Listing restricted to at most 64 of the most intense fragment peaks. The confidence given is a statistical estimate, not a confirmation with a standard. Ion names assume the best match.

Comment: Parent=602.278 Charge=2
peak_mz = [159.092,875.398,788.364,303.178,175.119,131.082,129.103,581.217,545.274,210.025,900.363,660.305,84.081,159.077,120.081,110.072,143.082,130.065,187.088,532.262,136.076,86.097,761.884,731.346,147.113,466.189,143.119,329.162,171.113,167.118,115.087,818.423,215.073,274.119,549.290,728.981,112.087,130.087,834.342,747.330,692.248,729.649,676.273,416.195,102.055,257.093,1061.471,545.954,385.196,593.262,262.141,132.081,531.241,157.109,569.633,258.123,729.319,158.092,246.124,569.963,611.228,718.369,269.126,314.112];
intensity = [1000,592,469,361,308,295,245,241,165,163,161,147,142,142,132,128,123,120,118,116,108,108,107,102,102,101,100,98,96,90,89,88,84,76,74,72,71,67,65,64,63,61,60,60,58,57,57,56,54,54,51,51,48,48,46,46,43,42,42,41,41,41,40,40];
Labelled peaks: 112.087 = R-NH3 immonium, 115.087 = a2, 143.082 = b2, 157.109 = y1-H2O, 158.092 = y1-NH3, 159.092 = W immonium, 175.119 = y1, 246.124 = internal WS-CO, 258.123 = internal AW, 274.119 = internal WS, 303.178 = y2, 329.162 = b3, 416.195 = b4, 531.241 = y9 2+, 545.274 = y4, 660.305 = y5, 731.346 = y6, 788.364 = y7, 875.398 = y8, 1061.471 = y9
Ranked matches:
1. AAWSGADQNQR (0.99)
Molecular formula: C49H74N18O18
Calculated monoisotopic mass: 1202.5428 Da
Explained intensity: 49%
Backbone bonds with an ion: 8 of 10
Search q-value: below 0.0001
Protein: Boron transporter 1 (bor1, D7FMX9)
Location: 79-89
Protein's organism: Ectocarpus siliculosus
Observed mass: 1202.541 Da
Stretches of unproven order: Q8-N9

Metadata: The sample originates from Ectocarpus siliculosus. Conditions of this sample: strain: Ec32; material: histones from isolated nuclei; extract: acid-extracted histones, SDS-PAGE gel band, protease digest. Enzyme used for proteolysis: trypsin. Fragment spectra were generated by HCD and measured on Q Exactive HF-X.